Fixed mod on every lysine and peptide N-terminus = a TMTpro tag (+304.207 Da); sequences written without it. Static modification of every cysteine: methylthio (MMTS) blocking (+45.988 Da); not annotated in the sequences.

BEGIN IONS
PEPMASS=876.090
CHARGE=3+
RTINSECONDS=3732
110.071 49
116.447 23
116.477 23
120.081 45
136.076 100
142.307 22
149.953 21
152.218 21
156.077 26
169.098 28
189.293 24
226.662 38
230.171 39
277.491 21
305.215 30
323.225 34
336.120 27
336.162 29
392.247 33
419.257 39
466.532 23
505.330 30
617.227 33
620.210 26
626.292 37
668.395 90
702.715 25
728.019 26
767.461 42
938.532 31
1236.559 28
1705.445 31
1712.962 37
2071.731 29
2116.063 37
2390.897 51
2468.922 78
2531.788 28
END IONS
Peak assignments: 156.077 -> y_1 +H; 392.247 -> b_1 +S; 505.330 -> b_2 +I; 668.395 -> b_3 +Y; 767.461 -> b_4 +V; 938.532 -> b_6 +GN; 2116.063 -> b_17; 1236.559 -> y_11-H2O; 336.120 -> int(DYG); 110.071 -> immonium H; 120.081 -> immonium F; 136.076 -> immonium Y; 305.215 -> intact tag
Assignment: SIYVGNVDYGATAEELEAHFH
Match confidence: very likely, 85%
Could also be: none in contention
Backbone bonds with an ion: 7 of 20
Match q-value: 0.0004
Precursor neutral mass: 2625.248 Da
Cleavage: one end was not made by the enzyme

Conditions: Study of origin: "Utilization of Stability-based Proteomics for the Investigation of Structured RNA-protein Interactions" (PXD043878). The material is from Homo sapiens. Experimental condition: strain: LNCaP; material: nuclear lysate. Digest: trypsin. Acquisition: HCD on Orbitrap Exploris 480.